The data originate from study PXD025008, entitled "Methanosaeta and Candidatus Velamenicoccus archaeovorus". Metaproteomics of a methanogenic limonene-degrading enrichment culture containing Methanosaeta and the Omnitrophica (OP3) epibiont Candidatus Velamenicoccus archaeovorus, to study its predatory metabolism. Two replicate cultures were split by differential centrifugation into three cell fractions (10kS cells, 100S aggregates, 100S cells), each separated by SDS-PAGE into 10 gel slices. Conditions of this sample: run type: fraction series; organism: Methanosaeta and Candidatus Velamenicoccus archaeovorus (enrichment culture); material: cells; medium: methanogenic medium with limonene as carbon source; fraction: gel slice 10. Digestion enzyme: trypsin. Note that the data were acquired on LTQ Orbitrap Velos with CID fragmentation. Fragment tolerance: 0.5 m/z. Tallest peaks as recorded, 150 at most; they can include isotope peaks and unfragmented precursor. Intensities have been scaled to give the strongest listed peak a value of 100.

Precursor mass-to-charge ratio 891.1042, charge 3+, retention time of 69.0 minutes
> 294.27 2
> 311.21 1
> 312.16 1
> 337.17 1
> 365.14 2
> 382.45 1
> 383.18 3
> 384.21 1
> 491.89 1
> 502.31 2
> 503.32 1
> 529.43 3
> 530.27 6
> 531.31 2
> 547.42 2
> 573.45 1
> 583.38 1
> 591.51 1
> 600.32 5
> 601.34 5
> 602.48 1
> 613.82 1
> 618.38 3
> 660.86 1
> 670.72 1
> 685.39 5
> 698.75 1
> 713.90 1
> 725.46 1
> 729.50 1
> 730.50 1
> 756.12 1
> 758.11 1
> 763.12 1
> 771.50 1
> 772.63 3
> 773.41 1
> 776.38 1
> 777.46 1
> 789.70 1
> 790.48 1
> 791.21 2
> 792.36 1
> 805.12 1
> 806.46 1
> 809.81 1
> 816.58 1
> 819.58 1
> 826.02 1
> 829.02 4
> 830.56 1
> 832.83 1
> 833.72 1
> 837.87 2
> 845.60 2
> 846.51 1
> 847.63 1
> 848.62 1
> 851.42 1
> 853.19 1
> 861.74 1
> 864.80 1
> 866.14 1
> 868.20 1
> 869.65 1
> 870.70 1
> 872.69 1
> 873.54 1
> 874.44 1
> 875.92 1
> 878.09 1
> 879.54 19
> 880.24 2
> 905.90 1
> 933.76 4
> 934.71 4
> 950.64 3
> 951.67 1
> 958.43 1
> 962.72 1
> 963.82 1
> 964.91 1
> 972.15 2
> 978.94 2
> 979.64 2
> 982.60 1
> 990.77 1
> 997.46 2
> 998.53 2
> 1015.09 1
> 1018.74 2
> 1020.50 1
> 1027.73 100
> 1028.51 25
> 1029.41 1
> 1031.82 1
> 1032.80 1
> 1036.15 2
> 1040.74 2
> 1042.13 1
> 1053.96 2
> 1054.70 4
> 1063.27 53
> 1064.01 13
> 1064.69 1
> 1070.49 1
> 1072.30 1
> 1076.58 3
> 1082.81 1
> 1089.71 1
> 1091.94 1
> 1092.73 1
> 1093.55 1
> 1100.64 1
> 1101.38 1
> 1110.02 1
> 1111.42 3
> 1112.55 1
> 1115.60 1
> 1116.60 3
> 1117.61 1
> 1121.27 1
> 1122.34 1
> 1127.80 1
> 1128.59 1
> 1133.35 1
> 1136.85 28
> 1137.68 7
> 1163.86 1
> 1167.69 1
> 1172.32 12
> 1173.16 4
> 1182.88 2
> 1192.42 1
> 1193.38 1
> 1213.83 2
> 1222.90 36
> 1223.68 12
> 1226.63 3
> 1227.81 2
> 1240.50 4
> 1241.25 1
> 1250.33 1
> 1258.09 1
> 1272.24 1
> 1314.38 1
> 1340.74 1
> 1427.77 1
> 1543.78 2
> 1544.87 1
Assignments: 383.18 [b4-NH3], 384.21 [b4-NH3 13C], 529.43 [b5-H2O], 530.27 [b5-NH3], 531.31 [b5-NH3 13C], 547.42 [b5], 600.32 [b6-H2O], 618.38 [b6], 829.02 [y14^2+], 950.64 [y17^2+], 978.94 [y18^2+], 1027.73 [y19^2+], 1063.27 [y20^2+], 1076.58 [b21-H2O^2+], 1136.85 [y21^2+], 1172.32 [y22^2+], 1222.90 [y23^2+], 1226.63 [y10], 1227.81 [y10 13C], 1543.78 [y13], 1544.87 [y13 13C]
Leading candidate: QVTAFAPGDGAIGFIDEHDEVLVDR (confidence 0.99)
Cleavages seen: 10 of 24; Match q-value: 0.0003; Measured neutral mass: 2670.291 Da; Stretches of unproven order: Q1-V2, D9-A11, G13-I15, D16-R25